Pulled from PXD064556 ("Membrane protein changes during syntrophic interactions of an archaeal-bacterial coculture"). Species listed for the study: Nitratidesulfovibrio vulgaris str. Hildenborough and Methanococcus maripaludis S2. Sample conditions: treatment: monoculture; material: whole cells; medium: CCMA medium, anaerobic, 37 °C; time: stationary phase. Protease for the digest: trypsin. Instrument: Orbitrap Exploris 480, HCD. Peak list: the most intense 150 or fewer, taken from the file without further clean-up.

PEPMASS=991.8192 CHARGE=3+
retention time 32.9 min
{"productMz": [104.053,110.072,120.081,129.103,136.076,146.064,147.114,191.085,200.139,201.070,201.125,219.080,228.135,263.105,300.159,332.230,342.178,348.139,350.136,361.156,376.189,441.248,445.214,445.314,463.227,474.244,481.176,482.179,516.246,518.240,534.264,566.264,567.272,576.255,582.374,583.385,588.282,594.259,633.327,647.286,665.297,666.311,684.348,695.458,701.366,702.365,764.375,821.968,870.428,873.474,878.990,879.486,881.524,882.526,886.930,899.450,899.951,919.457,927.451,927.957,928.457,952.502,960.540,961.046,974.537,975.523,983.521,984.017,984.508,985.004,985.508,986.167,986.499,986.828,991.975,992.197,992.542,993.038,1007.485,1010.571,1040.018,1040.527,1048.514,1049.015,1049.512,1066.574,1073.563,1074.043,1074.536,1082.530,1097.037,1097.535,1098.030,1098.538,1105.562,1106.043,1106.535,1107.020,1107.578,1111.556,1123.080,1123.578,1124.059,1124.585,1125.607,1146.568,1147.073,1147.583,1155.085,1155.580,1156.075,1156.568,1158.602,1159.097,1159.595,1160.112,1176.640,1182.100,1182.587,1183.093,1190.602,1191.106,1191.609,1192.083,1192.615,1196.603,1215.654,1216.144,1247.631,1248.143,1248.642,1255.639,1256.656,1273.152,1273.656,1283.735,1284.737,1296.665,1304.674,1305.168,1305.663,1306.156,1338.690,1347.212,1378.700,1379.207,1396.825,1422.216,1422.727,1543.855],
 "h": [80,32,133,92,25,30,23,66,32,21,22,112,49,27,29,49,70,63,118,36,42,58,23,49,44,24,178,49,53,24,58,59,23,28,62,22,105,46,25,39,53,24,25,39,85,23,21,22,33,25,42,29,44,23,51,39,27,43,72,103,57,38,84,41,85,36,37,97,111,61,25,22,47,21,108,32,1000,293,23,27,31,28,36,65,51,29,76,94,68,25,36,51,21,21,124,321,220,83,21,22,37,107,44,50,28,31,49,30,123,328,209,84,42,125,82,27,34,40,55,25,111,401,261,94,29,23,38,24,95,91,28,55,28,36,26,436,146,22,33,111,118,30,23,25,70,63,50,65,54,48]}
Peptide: MSFDLAVNELGGHSLM(+15.99)MNEGEIHLGKK
Match probability: 0.90
Alternatives: MSFDLAVNELGGHSLMM(+15.99)NEGEIHLGKK 0.10
Too few site-determining ions to place the modification firmly.
Modifications: oxidation on M16; Chemical formula: C127H205N35O41S3; Error: +5.5 ppm; Matched intensity: 31%; Cleavages seen: 16 of 26; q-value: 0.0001; Organism: Methanococcus maripaludis; Residues whose order the peaks leave open: M1-S2, F3-D4, E9-L10, H13-M16, M17-N18, G20-E21, G25-K26
Interpreted peaks under the best match:
147.11,y1
332.23,y3
445.31,y4
582.37,y5
695.46,y6
881.52,y8
1010.57,y9
1255.64,y11
870.43,y15++
927.45,y17++
1048.51,y19++
1155.09,y21++
1190.60,y22++
219.08,b2
481.18,b4
594.26,b5
665.30,b6
764.38,b7
129.10,y1-H2O
1107.58,y10-NH3
1338.69,y12-CH4SO
1040.02,y19-NH3++
1097.04,y20-NH3++
1123.08,y21-CH4SO++
1146.57,y21-NH3++
201.07,b2-H2O
348.14,b3-H2O
576.26,b5-H2O
647.29,b6-H2O
191.09,a2
566.26,a5
228.14,int LGG
350.14,int SFD
376.19,int FDL
104.05,immonium M
110.07,immonium H
120.08,immonium F
482.18,b4 13C
567.27,a5 13C
882.53,y8 13C
927.96,y17++ 13C
928.46,y17++ 13C2
1040.53,y19-NH3++ 13C
1049.02,y19++ 13C
1049.51,y19++ 13C2
1097.54,y20-NH3++ 13C
1098.03,y20-NH3++ 13C2
1098.54,y20-NH3++ 13C3
1147.07,y21-NH3++ 13C
1147.58,y21-NH3++ 13C2
1155.58,y21++ 13C
1156.08,y21++ 13C2
1156.57,y21++ 13C3